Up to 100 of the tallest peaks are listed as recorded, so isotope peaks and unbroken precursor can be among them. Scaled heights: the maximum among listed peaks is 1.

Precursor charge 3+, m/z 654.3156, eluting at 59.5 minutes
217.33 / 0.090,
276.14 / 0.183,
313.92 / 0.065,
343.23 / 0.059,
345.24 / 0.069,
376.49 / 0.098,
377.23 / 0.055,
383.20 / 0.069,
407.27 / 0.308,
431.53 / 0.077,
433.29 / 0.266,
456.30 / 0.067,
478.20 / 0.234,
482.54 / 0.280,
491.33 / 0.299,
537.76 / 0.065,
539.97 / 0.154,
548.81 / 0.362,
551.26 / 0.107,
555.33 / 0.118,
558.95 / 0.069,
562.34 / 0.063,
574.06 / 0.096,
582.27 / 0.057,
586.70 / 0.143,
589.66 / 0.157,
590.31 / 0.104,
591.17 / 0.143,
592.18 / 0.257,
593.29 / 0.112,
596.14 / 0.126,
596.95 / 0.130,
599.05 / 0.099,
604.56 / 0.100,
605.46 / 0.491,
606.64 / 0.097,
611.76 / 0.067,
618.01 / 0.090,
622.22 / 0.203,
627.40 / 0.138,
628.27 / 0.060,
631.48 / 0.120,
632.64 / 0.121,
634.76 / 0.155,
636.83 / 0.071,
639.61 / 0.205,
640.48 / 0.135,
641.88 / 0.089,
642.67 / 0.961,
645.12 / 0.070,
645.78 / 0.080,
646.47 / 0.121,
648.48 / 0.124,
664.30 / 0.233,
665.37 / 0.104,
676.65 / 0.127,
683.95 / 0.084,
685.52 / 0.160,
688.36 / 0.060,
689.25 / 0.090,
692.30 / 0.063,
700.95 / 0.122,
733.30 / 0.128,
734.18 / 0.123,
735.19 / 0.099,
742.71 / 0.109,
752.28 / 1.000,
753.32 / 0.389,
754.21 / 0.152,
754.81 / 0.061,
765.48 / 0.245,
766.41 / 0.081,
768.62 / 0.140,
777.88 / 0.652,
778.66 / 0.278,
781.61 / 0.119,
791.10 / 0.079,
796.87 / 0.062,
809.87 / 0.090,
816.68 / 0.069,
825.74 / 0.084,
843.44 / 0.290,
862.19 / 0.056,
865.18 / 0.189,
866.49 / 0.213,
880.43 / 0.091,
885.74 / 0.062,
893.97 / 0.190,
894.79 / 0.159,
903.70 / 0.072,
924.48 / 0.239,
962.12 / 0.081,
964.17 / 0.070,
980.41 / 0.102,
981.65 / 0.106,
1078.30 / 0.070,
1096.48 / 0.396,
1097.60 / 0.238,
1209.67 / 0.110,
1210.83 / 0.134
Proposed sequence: [TMT6plex]-FSSITDTDIC[Carbamidomethyl]NAMTR (confident, 99%)
PTMs: a TMT 6/10/11-plex tag on the N-terminus and carbamidomethylation on C10; Chemical formula: C78[13C]4H134N21[15N]O29S2; Theoretical neutral mass: 1959.9233 Da; Precursor error: +0.8 ppm; Matched intensity: 44%; Protein match: DNA topoisomerase 3-beta-1 (Top3b, Q9Z321); Species: Mus musculus; Precursor neutral mass: 1959.925 Da
Annotated peaks:
276.14	y(2)
377.23	b(1)
407.27	y(3)
433.29	y(7)++
478.20	y(4)
491.33	b(7)++
548.81	b(8)++
551.26	b(3)
592.18	y(5)
593.29	y(5) isotope
599.05	y(10)++
605.46	b(9)++
664.30	b(4)
665.37	b(4) isotope
685.52	b(10)++
752.28	y(6)
753.32	y(6) isotope
765.48	b(5)
766.41	b(5) isotope
777.88	b(12)++
843.44	b(13)++
880.43	b(6)
893.97	b(14)++
980.41	y(8)
1096.48	b(8)
1097.60	b(8) isotope
1209.67	b(9)

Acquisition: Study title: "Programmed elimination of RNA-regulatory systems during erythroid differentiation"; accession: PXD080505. Organisms in this study: Homo sapiens and Mus musculus. The sample: material: sorted blood reticulocytes; method: TMT multiplexed, SPS-MS3 with FAIMS; fraction: BPRP fraction 07. Proteolytic enzyme: trypsin. Dissociation method: CID. Fragment tolerance: 0.5 m/z.